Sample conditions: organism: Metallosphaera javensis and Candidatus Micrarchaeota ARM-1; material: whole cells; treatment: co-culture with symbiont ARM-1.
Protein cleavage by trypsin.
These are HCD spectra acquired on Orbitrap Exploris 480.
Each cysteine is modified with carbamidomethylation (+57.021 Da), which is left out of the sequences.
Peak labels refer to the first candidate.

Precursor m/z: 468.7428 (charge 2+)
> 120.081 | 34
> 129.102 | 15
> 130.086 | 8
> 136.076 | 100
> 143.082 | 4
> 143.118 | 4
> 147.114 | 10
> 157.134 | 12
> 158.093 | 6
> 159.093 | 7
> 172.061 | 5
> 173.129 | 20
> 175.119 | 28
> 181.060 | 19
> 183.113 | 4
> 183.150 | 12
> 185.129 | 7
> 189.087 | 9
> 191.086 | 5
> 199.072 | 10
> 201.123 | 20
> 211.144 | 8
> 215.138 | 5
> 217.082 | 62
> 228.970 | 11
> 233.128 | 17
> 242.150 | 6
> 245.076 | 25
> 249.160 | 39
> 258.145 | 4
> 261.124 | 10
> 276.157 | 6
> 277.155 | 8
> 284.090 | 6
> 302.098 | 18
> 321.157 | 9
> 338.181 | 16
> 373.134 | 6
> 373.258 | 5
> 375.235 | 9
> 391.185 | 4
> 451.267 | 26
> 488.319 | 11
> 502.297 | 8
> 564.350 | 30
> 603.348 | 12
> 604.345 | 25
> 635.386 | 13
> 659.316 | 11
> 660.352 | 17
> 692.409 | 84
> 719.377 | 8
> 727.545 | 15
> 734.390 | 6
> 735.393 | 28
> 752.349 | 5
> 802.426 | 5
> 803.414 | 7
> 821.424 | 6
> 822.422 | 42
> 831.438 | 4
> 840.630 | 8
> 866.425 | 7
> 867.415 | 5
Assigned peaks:
ion	m/z
Imm-Y	136.076
internal AL-CO	157.134
y1-NH3	158.093
y1	175.119
internal AL	185.129
a2	217.082
internal GAL	242.150
b2	245.076
internal IY-CO	249.160
internal IY	277.155
b3-H2O	284.090
b3	302.098
y2-NH3	321.157
y2	338.181
b4	373.134
y3	451.267
y4	564.350
y5	635.386
y6	692.409
Likeliest peptide: DEGALIYR (almost certain, 99%)
Mods: none | Intensity explained: 50% | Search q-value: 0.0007 | Order taken from the database: D1-E2